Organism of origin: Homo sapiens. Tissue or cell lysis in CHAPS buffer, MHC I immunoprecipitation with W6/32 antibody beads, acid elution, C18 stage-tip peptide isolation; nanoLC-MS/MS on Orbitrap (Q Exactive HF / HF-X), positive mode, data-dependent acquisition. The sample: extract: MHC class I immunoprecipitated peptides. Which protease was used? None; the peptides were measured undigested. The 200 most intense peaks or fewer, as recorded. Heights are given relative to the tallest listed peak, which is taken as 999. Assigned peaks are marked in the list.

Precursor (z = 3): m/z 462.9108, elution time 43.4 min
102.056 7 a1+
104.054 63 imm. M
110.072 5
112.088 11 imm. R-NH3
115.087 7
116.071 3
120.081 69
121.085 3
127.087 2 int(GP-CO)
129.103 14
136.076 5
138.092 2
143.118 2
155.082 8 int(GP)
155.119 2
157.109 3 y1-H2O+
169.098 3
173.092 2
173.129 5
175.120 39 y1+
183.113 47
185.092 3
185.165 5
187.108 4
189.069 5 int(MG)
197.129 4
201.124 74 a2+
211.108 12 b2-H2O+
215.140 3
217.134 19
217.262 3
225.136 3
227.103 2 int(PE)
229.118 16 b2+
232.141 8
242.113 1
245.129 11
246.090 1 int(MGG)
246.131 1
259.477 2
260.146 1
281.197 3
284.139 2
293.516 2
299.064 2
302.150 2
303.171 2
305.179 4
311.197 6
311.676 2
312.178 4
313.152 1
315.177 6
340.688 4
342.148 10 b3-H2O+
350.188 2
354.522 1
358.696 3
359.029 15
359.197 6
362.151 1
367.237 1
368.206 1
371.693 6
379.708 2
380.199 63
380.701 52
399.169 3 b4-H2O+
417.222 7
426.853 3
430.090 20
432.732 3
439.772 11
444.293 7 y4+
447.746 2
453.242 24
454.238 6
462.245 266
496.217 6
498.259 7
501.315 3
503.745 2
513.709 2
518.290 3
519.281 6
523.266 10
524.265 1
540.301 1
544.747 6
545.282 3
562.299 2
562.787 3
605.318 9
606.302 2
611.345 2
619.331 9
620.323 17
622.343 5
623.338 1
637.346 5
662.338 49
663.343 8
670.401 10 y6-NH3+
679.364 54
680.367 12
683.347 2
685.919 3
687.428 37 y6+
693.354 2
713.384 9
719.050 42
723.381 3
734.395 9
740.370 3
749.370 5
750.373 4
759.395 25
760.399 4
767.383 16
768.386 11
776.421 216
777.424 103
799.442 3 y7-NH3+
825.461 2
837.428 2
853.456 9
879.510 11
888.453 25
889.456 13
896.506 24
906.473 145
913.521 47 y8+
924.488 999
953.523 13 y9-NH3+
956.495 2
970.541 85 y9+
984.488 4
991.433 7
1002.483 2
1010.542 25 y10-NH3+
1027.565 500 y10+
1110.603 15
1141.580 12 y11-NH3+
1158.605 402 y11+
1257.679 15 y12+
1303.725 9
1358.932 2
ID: EVMGGPESRGVLR, firm
Modifications: none | Molecular formula: C57H99N19O19S | Theoretical neutral mass: 1385.7085 Da | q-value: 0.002 | Protein: Alpha-1,6-mannosylglycoprotein 6-beta-N-acetylglucosaminyltransferase B (MGAT5B, Q3V5L5) | Protein positions: 60-72 | Species: Homo sapiens